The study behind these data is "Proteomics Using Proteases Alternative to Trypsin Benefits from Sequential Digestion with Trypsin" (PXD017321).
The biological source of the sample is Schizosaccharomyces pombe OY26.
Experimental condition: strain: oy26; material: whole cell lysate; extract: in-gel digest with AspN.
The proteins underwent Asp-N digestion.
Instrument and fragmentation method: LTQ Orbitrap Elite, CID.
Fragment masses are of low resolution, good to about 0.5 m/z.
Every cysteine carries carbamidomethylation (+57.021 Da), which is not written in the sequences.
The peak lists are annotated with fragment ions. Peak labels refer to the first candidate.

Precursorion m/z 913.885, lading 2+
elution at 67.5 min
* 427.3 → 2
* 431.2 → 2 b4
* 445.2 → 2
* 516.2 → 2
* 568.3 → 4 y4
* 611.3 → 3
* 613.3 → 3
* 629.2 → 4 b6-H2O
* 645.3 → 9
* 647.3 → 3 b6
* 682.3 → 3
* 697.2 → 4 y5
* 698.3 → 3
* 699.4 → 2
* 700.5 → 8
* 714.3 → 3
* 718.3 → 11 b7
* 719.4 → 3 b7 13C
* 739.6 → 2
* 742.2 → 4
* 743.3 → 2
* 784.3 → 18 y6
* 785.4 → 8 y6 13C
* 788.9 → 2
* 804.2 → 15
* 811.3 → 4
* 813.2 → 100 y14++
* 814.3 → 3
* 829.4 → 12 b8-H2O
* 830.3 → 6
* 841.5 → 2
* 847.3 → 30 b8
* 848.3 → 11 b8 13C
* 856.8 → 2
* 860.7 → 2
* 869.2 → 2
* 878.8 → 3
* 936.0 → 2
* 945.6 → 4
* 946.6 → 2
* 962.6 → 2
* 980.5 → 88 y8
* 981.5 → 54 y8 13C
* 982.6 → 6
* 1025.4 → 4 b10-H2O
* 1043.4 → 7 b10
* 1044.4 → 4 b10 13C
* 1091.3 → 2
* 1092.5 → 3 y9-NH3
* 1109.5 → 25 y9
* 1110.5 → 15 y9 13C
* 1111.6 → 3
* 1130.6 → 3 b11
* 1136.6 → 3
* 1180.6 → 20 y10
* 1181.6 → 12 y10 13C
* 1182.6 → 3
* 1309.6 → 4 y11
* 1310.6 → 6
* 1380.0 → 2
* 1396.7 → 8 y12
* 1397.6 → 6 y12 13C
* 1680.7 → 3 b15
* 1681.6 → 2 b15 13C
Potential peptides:
1. DSPMSEAEPVSEEEYK | 99%
Molecular formula: C76H115N17O33S; Calculated monoisotopic mass: 1825.7564 Da; Matched intensity: 79%; Taxon: Schizosaccharomyces pombe; Observed mass: 1825.755 Da